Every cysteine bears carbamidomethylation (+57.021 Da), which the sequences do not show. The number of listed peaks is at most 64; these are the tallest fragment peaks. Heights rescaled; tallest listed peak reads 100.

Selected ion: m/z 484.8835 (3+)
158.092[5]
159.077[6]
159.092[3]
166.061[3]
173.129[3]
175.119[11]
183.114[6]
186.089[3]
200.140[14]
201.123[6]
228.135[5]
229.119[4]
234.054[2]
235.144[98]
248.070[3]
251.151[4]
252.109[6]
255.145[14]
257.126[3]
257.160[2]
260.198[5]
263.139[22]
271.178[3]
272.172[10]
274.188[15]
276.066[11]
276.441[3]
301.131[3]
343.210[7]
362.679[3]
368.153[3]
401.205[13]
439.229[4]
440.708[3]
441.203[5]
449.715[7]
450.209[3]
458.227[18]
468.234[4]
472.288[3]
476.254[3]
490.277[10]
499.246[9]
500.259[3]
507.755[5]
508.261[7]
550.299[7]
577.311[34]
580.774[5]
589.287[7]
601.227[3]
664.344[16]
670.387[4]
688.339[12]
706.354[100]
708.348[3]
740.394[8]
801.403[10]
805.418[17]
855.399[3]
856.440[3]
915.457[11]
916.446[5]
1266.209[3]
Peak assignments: 458.23 -> y7++ | 664.34 -> y5 | 274.19 -> y2 | 401.21 -> y6++ | 175.12 -> y1 | 276.07 -> b2 | 801.40 -> y6 | 499.25 -> y8-NH3++ | 550.30 -> y4 | 589.29 -> y9++ | 449.72 -> y7-NH3++ | 158.09 -> y1-NH3 | 580.77 -> y9-NH3++ | 507.76 -> y8++ | 248.07 -> a2 | 257.16 -> y2-NH3
Best hit: DCYVNHNFEVR
Conf.: confident, 99%
PTMs: only the fixed ones | Formula: C62H89N19O20S | Intensity explained: 23% | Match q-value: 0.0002
Probably co-isolated: YVESFAPR [z=2] - 263.14 -> b2 | 272.17 -> y2 | 343.21 -> y3 | 490.28 -> y4 | 577.31 -> y5 | 706.35 -> y6 | 805.42 -> y7

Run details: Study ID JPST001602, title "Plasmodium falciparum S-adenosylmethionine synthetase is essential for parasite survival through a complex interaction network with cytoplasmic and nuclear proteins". The sample: organism: Plasmodium falciparum; strain: NF54; extract: streptavidin pull-down of biotinylated proteins; method: nanoLC-MS/MS Orbitrap Exploris 480 DDA positive mode. Digestion was done with trypsin. Fragmentation mode: HCD.